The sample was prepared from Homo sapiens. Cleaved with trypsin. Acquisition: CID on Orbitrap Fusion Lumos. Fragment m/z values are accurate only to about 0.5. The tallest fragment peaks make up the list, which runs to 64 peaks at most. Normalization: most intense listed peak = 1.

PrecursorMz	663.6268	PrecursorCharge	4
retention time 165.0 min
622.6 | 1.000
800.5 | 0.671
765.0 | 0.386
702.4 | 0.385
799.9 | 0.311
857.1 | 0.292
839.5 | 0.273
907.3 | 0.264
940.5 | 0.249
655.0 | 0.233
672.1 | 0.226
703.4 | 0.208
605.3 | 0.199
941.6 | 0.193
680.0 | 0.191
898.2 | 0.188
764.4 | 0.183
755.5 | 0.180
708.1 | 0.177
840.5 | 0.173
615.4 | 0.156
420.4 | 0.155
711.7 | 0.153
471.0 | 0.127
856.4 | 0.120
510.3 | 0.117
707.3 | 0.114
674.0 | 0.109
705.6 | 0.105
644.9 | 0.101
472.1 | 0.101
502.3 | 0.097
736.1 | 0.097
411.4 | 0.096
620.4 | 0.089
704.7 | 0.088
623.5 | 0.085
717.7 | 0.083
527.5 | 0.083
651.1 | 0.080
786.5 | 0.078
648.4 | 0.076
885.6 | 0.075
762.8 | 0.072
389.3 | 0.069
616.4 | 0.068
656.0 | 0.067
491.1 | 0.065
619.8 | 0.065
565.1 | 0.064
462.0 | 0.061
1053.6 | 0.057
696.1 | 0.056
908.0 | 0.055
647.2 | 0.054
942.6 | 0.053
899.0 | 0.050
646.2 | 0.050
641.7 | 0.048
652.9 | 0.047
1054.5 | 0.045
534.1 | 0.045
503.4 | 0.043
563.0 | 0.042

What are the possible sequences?
[+229.1629]-RPTLASSWDVAGGALTHSLLLTR [near certain, 99%]

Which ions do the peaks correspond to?
389.3  y3
420.4  y7^2+
502.3  y4
503.4  y4 isotope
527.5  y9^2+
563.0  y10^2+
615.4  y5
616.4  y5 isotope
619.8  y12^2+
622.6  b9^2+
672.1  b10^2+
702.4  y6
703.4  y6 isotope
707.3  b11^2+
736.1  b12^2+
755.5  b13-H2O^2+ or b20^3+
764.4  b13^2+
799.9  b14^2+
839.5  y7
840.5  y7 isotope
856.4  b15^2+
907.3  b16^2+
940.5  y8
1053.6  y9
1054.5  y9 isotope

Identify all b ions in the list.
b9, b10, b11, b12, b13, b14, b15 and b16.

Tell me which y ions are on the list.
y3, y4, y5, y6, y7, y8, y9, y10 and y12.